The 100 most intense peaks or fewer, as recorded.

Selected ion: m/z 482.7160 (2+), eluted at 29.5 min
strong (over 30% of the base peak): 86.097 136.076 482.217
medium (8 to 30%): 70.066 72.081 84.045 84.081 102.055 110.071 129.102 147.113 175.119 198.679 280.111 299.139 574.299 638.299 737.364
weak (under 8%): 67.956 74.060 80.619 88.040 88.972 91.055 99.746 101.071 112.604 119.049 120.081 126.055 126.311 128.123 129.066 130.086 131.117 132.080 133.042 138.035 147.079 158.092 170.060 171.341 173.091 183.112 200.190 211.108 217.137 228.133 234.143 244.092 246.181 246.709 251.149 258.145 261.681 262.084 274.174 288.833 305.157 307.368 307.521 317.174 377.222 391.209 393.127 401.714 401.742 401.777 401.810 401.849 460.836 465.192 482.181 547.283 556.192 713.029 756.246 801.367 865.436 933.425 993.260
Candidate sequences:
1. YYM(ox)NMVK - high, 90%
2. YYMNM(ox)VK - very low, 5%
The site of the modification is ambiguous.
Elemental formula: C43H65N9O12S2 | Backbone bonds with an ion: 5 of 6 | Order not fixed by the main ion series: M3-N4
Assigned peaks (first sequence):
imm. V	72.081
imm. K-NH3	84.081
y1-H2O	129.102
y1-NH3	130.086
imm. Y	136.076
y1	147.113
y2	246.181
a2	299.139
y3	377.222
internal-M(ox)NM	393.127
internal-YM(ox)NM	556.192
y5-CH4SO	574.299
y5	638.299
y6-CH4SO	737.364
y6	801.367

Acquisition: Sample: Schistosoma mansoni. The sample: material: esophageal fragment of adult worm; time: adult, 45 days after mouse infection. Enzyme used for proteolysis: trypsin. The instrument used was Q Exactive HF.